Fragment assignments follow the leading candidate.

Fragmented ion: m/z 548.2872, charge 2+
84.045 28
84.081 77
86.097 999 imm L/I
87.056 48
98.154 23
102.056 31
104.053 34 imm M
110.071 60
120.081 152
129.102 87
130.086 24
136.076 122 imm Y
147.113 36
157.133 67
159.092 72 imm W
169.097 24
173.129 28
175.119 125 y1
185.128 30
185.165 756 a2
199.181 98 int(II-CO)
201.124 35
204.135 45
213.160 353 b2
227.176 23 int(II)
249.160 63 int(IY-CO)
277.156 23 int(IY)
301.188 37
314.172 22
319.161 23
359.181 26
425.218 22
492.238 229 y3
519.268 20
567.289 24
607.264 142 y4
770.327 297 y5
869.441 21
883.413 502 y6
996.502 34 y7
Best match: VIIYDWMR
How sure: 0.99
Modified residues: none; Molecular formula: C52H78N12O12S; Calculated mass: 1094.5583 Da; Precursor error: +1.4 ppm; Intensity explained: 80%; Bond coverage: 6 of 7; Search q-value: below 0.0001; Measured neutral mass: 1094.560 Da

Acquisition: Taxonomy: Maribacter sp. MAR_2009_72. Sample conditions: strain: MAR_2009_72 (DSM 29384); material: cells; medium: HaHa_100V with 0.3 g/L casamino acids; treatment: galactose; dose: 2 g/L; time: harvest at OD600 0.25. The digesting enzyme was trypsin. The measurements used Q Exactive HF as the mass spectrometer and HCD for fragmentation.